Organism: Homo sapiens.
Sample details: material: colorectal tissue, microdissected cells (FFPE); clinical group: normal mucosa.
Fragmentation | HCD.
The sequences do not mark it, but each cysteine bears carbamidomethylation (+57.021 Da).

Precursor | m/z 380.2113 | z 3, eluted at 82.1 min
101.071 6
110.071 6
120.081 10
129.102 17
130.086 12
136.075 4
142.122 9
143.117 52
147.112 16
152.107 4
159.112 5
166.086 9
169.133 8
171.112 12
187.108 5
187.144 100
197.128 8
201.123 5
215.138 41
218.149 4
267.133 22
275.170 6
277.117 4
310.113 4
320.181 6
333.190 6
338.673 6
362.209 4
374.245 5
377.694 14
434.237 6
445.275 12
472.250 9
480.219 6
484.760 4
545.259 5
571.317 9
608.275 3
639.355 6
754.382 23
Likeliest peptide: GLTIDGHAVGAK [99%]
Mods: none
Calculated monoisotopic mass: 1137.6142 Da
Precursor mass error: -1.9 ppm
Cleavages seen: 8 of 11
Neutral mass: 1137.612 Da
Residues the ladder does not order: G1-L2, G6-H7, A8-V9
Ions assigned:
147.11  y1
218.15  y2
275.17  y3
445.28  y5
639.36  y7
320.18  y7²⁺
754.38  y8
377.69  y8²⁺
434.24  y9²⁺
484.76  y10²⁺
171.11  b2
129.10  y1-H2O
130.09  y1-NH3
201.12  y2-NH3
338.67  b7-H2O²⁺
143.12  a2
310.11  internal DGH
110.07  immonium H